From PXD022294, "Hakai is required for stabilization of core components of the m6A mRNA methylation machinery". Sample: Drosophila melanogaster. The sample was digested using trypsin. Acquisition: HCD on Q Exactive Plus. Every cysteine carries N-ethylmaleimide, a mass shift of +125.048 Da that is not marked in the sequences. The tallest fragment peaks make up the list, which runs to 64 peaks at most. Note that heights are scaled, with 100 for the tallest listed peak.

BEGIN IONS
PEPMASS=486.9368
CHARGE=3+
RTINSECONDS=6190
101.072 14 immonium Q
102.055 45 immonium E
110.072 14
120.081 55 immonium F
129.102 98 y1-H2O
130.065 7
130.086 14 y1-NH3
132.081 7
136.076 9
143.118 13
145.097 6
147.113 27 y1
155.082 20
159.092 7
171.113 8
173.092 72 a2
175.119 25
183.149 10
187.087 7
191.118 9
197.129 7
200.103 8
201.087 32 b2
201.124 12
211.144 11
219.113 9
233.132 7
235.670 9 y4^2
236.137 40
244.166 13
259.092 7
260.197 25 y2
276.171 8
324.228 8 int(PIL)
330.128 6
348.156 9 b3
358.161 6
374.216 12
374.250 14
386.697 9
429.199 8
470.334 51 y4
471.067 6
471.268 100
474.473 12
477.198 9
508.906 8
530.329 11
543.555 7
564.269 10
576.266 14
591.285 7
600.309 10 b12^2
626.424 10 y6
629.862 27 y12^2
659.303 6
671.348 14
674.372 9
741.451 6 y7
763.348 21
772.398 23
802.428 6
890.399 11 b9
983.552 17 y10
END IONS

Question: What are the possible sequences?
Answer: AEFKGGQDGVPILK
Confidence: 99%
Could also be: none close
Apparently also in the isolation window: FAEEVITAEPAQR, 3+, precursor 487.58. Ions: y1 175.119, b2 219.113, y3 374.216, y4 471.268, b4 477.198, b5 576.266, y6 671.348, y7 772.398